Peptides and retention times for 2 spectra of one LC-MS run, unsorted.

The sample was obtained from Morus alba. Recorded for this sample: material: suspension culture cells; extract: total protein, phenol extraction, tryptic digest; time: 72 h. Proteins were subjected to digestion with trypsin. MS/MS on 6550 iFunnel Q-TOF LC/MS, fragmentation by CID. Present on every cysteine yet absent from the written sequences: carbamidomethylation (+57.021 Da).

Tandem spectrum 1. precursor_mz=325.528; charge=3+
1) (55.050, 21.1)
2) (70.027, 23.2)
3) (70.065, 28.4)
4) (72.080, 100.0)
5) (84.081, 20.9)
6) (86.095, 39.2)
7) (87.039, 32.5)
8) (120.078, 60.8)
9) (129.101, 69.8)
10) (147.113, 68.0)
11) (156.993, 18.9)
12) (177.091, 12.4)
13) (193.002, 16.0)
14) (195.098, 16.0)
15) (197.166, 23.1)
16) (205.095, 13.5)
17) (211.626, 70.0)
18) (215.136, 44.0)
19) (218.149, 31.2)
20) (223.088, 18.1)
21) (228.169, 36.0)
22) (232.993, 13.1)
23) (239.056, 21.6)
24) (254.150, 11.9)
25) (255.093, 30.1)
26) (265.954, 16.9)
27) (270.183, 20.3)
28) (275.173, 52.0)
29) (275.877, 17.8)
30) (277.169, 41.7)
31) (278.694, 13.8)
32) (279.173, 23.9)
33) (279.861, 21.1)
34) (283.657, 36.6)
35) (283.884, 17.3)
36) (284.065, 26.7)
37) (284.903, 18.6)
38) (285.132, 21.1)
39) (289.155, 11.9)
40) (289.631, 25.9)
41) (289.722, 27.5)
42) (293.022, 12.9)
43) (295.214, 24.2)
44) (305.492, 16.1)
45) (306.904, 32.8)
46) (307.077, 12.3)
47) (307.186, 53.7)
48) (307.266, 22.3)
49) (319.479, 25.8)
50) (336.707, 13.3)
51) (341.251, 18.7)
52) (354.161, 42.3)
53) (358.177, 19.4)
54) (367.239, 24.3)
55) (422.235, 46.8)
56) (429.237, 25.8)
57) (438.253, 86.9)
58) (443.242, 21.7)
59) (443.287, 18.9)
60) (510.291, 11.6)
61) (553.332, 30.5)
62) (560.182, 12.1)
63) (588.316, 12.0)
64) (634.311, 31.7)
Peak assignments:
m/z 70.065: immonium P
m/z 72.080: immonium V
m/z 84.081: immonium K-NH3
m/z 86.095: immonium L/I
m/z 120.078: immonium F
m/z 129.101: y1-H2O
m/z 147.113: y1
m/z 205.095: internal-FG
m/z 211.626: y4++
m/z 218.149: y2
m/z 228.169: b2
m/z 275.173: y3
m/z 277.169: b5++
m/z 341.251: b3
m/z 422.235: y4
m/z 429.237: y8-H2O++
m/z 438.253: y8++
m/z 553.332: b5
m/z 634.311: y6
First choice: VKIPDFGAK
P(correct): 99%
Eluted at 43.1 min

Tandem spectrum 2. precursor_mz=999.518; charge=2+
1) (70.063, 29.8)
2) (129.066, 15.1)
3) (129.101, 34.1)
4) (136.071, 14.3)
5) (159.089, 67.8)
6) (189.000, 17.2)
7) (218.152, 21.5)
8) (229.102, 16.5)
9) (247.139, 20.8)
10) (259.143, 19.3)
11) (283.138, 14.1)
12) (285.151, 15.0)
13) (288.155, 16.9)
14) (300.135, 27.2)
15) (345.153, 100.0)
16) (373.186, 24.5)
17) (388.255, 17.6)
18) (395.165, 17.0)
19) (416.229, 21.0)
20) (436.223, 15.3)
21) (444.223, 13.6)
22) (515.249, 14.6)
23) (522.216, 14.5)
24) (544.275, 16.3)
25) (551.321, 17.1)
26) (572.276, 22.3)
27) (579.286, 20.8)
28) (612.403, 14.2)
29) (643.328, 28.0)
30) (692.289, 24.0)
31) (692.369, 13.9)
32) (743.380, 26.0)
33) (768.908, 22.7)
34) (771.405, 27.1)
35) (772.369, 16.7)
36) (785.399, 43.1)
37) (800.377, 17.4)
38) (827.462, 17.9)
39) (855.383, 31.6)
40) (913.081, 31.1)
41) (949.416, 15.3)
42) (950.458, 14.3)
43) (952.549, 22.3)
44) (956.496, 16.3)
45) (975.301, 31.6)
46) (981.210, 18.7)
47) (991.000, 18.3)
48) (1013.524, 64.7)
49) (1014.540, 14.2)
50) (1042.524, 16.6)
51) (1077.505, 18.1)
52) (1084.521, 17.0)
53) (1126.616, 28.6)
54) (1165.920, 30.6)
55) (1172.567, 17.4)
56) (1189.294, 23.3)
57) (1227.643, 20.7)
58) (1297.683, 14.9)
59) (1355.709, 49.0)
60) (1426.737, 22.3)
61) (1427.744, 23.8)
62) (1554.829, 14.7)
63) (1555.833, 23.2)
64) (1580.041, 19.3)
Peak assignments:
m/z 129.066: internal-AG
m/z 129.101: y1-H2O
m/z 159.089: immonium W
m/z 218.152: y2
m/z 345.153: b3
m/z 388.255: y4
m/z 416.229: a4
m/z 444.223: b4
m/z 551.321: y5
m/z 572.276: b5
m/z 643.328: b6
m/z 768.908: y15-H2O++
m/z 827.462: y7
m/z 855.383: b9-NH3
m/z 956.496: y8
m/z 991.000: precursor-NH3++
m/z 1013.524: y9
m/z 1042.524: b11
m/z 1126.616: y10
m/z 1227.643: y11
m/z 1355.709: y13
m/z 1426.737: y14
m/z 1427.744: y14 M+1
m/z 1554.829: y15
m/z 1555.833: y15 M+1
First choice: SAWVQAGATIGELYYGIAK
P(correct): 99%
Eluted at 90.3 min